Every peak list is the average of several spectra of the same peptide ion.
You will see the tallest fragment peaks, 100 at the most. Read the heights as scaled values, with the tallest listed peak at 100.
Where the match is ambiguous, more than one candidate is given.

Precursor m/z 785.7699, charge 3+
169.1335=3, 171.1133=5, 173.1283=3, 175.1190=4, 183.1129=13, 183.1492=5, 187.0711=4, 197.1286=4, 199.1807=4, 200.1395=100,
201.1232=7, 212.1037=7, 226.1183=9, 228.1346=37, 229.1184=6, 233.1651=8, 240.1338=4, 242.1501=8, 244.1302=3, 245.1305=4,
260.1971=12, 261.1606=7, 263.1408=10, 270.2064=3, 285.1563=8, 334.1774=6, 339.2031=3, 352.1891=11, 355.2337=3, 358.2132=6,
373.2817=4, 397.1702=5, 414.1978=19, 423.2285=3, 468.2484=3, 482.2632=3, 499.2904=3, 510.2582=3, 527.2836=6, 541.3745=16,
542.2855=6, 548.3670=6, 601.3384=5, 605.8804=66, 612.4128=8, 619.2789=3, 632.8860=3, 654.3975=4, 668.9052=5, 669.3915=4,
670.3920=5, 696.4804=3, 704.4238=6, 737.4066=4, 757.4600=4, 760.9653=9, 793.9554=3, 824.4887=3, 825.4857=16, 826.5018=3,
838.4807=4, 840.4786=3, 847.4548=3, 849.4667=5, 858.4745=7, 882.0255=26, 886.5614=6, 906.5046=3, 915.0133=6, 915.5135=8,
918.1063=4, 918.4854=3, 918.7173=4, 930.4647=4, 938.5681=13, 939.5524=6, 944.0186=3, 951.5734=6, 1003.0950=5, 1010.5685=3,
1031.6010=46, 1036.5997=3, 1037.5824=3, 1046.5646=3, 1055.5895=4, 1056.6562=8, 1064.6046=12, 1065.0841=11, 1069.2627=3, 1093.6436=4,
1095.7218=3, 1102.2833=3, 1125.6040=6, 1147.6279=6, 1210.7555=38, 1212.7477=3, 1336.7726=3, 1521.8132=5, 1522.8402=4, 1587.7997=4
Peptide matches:
#1 NIGEILELAGC[Dioxidation]DRLTIAPALLK (0.99)
Molecular formula: C103H179N27O33S
Calculated monoisotopic mass: 2354.2879 Da
Share of listed intensity explained: 47%
Cleavages seen: 13 of 21
From protein: Transaldolase B (talB, P0A870)
Organism: Escherichia coli
Peak labels: 171.1133 [IG internal], 187.0711 [GE internal], 200.1395 [a2], 228.1346 [b2], 240.1338 [APA internal], 242.1501 [LAG internal], 260.1971 [y2], 285.1563 [b3], 373.2817 [y3], 397.1702 [b4-NH3], 414.1978 [b4], 499.2904 [a5], 510.2582 [b5-NH3], 527.2836 [b5], 541.3745 [y5], 548.3670 [y10++], 605.8804 [y11++], 612.4128 [y6], 737.4066 [y14++], 793.9554 [y15++], 849.4667 [y16-H2O++], 858.4745 [y16++], 906.5046 [y17-NH3++], 915.0133 [y17++], 915.5135 [y17++ iso1], 1055.5895 [y20-H2O++], 1095.7218 [y10], 1210.7555 [y11]

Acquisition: The biological material was derived from Escherichia coli. Tandem mass spectra were obtained by HCD.